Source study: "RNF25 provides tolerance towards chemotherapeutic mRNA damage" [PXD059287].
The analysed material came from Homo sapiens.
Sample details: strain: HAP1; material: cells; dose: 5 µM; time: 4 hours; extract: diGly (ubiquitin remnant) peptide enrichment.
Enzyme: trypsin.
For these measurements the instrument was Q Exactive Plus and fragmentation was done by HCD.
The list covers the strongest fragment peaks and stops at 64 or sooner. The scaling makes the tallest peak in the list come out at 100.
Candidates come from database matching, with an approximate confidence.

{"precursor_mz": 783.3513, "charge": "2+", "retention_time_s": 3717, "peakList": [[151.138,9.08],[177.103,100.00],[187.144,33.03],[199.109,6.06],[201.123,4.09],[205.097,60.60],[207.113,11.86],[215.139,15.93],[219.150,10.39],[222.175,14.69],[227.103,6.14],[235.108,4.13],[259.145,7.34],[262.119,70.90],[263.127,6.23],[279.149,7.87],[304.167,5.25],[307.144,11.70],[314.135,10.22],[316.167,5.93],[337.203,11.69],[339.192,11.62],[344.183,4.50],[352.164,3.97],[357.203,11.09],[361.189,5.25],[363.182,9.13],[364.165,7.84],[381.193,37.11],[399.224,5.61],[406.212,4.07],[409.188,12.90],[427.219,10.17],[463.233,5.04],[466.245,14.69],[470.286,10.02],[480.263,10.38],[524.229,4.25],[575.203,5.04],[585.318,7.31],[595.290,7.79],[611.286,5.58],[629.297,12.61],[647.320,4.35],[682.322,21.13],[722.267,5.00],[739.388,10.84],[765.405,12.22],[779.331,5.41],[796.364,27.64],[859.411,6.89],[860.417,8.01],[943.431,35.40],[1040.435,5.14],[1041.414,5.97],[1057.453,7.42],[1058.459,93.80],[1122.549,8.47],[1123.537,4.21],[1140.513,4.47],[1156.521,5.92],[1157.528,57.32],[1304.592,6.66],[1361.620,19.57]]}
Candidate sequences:
#1 GFGFVDFNSEEDAK(+4.03) (fairly high, 90%)
Precursor error: -6.6 ppm; Share of listed intensity explained: 63%; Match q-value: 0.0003; Protein: Nucleolin (NCL, P19338); Order not shown by the fragments: G1-F2
Fragment matches:
| m/z | ion |
|---|---|
| 151.138 | y1 |
| 177.103 | a2 |
| 205.097 | b2 |
| 222.175 | y2 |
| 262.119 | b3 |
| 304.167 | internal GFV |
| 337.203 | y3 |
| 352.164 | internal FGF |
| 381.193 | a4 |
| 409.188 | b4 |
| 466.245 | y4 |
| 595.290 | y5 |
| 682.322 | y6 |
| 779.331 | y7-NH3 |
| 796.364 | y7 |
| 943.431 | y8 |
| 1058.459 | y9 |
| 1157.528 | y10 |
| 1304.592 | y11 |
| 1361.620 | y12 |